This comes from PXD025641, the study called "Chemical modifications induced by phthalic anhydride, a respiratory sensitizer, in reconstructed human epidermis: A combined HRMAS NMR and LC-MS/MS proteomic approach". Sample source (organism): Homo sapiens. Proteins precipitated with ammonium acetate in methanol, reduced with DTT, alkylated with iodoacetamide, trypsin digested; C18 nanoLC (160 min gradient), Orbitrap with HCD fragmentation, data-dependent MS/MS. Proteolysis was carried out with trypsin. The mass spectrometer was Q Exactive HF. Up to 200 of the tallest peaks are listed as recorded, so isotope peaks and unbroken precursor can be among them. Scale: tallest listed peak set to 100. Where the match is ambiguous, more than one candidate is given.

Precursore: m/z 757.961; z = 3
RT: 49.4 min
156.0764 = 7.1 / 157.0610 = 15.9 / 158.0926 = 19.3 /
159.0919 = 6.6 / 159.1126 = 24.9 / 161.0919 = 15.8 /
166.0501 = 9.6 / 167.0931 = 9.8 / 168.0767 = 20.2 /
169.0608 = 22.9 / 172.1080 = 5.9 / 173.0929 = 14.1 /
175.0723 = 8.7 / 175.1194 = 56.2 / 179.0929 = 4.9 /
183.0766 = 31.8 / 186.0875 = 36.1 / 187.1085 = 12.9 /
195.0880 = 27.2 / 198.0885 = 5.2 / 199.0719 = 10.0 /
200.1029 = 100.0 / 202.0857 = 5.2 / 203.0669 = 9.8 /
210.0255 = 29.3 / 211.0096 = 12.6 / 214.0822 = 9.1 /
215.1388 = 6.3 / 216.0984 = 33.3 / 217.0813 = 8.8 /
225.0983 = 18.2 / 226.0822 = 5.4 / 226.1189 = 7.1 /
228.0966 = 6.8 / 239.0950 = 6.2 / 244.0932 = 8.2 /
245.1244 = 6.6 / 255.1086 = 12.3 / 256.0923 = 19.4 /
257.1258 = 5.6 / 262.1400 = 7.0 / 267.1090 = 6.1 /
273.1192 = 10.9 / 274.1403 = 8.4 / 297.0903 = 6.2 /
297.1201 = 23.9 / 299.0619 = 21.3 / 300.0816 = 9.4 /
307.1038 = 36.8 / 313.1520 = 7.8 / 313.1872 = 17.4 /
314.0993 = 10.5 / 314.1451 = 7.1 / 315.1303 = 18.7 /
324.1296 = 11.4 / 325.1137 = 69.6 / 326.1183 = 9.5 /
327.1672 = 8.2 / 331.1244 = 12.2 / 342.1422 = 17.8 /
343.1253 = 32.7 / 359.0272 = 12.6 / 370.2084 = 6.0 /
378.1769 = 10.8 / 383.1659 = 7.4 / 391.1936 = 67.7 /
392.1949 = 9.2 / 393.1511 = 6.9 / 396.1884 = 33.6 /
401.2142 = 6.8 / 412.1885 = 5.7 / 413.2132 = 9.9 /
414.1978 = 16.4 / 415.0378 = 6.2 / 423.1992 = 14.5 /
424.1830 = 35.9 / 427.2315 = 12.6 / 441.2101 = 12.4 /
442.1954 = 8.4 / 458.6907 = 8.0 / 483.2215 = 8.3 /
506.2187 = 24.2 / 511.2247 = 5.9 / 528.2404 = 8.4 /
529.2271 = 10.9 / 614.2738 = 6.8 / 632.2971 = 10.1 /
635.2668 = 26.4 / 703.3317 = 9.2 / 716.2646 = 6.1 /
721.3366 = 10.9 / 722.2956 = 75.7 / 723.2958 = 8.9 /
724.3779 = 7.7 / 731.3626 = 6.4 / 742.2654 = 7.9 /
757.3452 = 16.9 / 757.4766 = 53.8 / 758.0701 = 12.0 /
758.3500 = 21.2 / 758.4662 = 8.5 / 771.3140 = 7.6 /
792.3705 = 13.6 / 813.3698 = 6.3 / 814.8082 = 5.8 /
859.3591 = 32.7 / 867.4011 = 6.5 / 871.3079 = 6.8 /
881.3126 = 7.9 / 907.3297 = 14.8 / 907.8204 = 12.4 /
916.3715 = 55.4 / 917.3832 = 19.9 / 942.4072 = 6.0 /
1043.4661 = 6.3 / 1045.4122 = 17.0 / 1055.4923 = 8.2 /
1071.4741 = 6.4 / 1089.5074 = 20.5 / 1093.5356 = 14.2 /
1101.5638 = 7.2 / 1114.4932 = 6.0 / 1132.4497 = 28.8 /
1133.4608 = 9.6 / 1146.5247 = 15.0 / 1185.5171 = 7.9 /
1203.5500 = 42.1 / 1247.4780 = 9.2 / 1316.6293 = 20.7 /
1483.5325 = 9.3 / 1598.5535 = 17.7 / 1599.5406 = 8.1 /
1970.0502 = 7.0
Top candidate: unidentified
Precursor neutral mass: 2270.861 Da